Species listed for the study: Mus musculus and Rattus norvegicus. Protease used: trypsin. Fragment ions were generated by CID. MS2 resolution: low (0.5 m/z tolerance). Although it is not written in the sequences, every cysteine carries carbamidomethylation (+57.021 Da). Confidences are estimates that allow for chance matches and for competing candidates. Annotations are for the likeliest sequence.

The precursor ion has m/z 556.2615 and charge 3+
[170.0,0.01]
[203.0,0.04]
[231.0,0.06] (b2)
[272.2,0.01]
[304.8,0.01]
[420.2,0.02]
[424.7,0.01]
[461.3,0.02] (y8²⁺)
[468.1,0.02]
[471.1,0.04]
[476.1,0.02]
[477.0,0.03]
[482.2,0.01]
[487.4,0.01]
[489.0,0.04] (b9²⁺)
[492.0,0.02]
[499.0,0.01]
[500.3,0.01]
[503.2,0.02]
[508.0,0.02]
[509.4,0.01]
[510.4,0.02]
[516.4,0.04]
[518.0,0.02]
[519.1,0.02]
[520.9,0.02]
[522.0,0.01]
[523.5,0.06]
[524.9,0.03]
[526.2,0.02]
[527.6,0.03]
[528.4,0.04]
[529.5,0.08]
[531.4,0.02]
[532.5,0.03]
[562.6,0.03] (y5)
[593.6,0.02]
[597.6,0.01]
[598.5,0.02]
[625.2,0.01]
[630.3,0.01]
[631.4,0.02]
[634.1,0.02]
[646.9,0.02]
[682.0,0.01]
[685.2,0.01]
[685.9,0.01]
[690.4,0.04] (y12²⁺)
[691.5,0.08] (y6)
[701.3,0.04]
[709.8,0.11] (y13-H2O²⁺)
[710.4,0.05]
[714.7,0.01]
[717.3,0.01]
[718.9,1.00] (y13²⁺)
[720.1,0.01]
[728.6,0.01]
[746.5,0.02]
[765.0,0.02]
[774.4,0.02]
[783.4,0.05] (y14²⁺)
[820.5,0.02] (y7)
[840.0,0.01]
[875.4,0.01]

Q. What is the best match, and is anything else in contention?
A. TEGSKENTEENTSLK
Estimated confidence: 0.99

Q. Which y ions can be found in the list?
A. y5, y6, y7, y8, y12, y13 and y14.

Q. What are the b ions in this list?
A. b2 and b9.